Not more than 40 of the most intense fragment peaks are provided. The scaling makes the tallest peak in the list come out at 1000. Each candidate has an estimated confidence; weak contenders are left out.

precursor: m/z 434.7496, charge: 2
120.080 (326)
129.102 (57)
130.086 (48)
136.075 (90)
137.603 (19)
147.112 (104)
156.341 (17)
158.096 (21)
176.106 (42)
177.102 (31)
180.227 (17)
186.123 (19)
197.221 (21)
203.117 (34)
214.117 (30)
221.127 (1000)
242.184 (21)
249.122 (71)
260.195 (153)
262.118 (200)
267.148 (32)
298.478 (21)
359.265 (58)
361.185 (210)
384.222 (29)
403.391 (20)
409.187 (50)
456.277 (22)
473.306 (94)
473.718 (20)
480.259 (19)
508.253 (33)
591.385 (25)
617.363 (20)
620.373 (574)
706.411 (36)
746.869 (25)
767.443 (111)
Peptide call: TFFNVLK (99%)
Monoisotopic mass: 867.4854 Da | Precursor mass error: -0.9 ppm | Matched intensity: 86% | Backbone bonds with an ion: 6 of 6 | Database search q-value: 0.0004 | Stretches of unproven order: none
What each peak is: {"221.127": "a2", "620.373": "y5", "120.080": "immonium F", "361.185": "int(FNV)", "262.118": "int(FN)", "260.195": "y2", "767.443": "y6", "147.112": "y1", "473.306": "y4", "249.122": "b2", "359.265": "y3", "129.102": "y1-H2O", "409.187": "int(FFN)", "130.086": "y1-NH3", "508.253": "int(FFNV)", "214.117": "int(NV)", "384.222": "y6²⁺", "456.277": "y4-NH3", "242.184": "y2-H2O", "186.123": "int(NV-CO)"}

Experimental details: Sample organism: Caenorhabditis elegans. Sample details: material: embryos; treatment: heat stress (26 °C); extract: GFP-Trap immunoprecipitation. Protein cleavage by trypsin. Acquired on Orbitrap Exploris 480 with HCD.